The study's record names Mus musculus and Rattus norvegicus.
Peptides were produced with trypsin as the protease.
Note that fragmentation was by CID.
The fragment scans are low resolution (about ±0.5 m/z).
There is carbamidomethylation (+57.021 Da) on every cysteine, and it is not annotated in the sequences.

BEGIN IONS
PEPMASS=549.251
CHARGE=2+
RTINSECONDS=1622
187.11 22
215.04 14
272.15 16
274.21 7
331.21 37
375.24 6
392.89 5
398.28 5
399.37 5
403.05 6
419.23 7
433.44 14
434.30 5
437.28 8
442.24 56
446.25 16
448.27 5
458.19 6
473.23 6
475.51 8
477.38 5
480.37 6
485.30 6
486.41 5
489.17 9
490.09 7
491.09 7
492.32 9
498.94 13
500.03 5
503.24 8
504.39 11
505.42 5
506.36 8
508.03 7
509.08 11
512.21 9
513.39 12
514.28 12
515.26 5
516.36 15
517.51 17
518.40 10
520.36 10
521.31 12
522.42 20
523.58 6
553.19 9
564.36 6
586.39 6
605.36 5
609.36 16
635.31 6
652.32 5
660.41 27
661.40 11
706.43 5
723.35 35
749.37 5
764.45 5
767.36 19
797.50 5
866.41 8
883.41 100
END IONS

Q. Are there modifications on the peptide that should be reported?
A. None.

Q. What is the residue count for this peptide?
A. Residues: 9.

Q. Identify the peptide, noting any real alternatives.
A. TLCNYDPSK 0.99

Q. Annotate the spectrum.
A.
* 187.11 = a2
* 215.04 = b2
* 331.21 = y3
* 375.24 = b3
* 442.24 = y7^2+
* 446.25 = y4
* 489.17 = b4
* 498.94 = y8^2+
* 609.36 = y5
* 635.31 = b5-NH3
* 652.32 = b5
* 706.43 = y6-NH3
* 723.35 = y6
* 749.37 = b6-H2O
* 767.36 = b6
* 883.41 = y7

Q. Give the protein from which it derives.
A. Neurexophilin-1 (Nxph1, Q61200, Mus musculus), residues 208 to 216 (other genes whose proteins hold it: 1).

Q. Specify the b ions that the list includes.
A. b2, b3, b4, b5 and b6.

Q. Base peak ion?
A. m/z 883.41 is due to y7, that is, the last 7 residues (CNYDPSK), charge 1+.